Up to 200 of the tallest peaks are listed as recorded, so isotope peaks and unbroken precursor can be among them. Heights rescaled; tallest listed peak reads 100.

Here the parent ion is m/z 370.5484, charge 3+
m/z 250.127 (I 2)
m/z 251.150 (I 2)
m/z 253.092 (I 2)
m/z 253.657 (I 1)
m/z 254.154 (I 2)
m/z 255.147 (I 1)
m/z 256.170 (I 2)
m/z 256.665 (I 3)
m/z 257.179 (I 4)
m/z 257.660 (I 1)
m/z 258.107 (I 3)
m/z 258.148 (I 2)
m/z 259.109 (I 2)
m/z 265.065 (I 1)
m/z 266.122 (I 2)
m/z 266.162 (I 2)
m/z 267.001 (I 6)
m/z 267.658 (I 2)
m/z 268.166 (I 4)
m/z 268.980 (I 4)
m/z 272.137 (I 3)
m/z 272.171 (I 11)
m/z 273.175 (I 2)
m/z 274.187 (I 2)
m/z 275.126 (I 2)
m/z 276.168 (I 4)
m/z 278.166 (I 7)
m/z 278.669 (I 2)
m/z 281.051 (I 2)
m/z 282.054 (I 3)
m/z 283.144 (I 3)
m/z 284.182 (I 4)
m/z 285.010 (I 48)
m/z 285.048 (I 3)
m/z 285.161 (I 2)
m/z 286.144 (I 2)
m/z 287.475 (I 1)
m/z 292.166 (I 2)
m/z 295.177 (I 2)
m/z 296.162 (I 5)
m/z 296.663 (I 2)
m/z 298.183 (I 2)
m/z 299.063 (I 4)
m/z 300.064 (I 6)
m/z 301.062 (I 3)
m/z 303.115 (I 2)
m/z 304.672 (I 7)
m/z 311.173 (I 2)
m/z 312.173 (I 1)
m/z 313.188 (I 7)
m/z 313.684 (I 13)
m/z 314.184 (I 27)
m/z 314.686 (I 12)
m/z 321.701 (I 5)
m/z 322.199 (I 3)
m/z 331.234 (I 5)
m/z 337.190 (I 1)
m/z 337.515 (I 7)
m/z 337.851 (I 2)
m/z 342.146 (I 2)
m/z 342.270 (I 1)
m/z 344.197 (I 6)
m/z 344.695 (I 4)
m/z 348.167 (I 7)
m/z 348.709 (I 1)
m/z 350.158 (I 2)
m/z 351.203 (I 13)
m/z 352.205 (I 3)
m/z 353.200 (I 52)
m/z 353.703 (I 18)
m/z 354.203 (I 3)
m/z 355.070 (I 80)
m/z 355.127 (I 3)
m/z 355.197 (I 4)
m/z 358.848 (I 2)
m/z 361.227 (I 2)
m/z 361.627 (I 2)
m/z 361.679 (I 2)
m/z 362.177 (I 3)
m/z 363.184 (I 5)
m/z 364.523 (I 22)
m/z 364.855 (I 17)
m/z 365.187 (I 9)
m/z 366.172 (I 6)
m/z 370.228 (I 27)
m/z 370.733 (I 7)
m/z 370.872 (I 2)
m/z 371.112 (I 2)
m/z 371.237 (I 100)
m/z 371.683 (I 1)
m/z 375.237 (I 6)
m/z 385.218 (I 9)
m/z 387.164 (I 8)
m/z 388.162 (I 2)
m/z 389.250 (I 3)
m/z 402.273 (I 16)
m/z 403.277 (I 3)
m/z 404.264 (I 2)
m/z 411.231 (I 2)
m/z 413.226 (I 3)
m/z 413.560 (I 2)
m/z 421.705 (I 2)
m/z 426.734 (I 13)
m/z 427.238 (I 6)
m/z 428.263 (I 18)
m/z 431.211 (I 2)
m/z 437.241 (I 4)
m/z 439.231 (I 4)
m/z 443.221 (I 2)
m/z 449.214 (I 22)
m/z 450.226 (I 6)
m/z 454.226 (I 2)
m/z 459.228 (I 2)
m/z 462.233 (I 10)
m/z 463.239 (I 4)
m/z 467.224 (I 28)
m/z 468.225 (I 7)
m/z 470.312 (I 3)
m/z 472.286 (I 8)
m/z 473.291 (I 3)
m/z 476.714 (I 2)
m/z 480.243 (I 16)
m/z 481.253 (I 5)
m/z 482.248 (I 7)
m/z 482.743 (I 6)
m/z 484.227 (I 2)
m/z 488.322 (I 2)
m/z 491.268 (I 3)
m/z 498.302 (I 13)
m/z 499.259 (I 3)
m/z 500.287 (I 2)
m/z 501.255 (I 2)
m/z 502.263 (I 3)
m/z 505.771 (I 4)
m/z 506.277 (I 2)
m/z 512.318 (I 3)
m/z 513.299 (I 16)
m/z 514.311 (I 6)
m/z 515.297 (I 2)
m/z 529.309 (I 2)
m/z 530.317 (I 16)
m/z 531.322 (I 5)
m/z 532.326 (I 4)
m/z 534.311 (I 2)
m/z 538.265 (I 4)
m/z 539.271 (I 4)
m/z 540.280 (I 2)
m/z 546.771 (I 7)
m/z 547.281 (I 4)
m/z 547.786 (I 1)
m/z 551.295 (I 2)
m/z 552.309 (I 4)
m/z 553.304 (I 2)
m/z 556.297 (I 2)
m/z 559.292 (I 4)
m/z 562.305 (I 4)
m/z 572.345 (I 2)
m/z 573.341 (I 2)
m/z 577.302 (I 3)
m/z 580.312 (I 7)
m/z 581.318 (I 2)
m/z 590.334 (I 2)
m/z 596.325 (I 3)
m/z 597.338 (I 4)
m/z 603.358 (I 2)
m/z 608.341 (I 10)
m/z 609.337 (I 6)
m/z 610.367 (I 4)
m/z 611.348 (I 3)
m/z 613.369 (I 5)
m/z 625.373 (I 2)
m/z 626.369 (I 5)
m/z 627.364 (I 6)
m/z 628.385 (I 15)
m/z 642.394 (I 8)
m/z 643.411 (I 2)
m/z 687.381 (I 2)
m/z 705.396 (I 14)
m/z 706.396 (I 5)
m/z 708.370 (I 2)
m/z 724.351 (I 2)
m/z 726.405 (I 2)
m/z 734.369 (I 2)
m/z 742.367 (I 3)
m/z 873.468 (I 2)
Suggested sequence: HVETLQAIAK (probable)
Elemental formula: C49H84N14O15
Error: -0.6 ppm
Explained intensity: 11%
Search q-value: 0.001
Protein: NADP oxidoreductase, coenzyme F420-dependent (MXAN_2154, Q1DAE6)
Labelled peaks:
331.23 y3
348.17 b3-H2O
366.17 b3
402.27 y4
403.28 y4 isotope
439.23 a4
449.21 b4-H2O
467.22 b4
468.23 b4 isotope
513.30 y5-NH3
562.31 b5-H2O
580.31 b5
581.32 b5 isotope
643.41 y6
708.37 b6
Further peaks fit a co-eluting peptide: QEFPKEFGK, charge 3, m/z 370.53; its peaks: b2 258.11, y3 351.20, y4 480.24, y5 608.34, y6 705.40

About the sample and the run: Organism(s): Myxococcus xanthus DK 1622. Recorded for this sample: strain: DK1622 background; material: cells. Cleavage enzyme: trypsin. Recorded with HCD fragmentation (instrument: Orbitrap Exploris 480).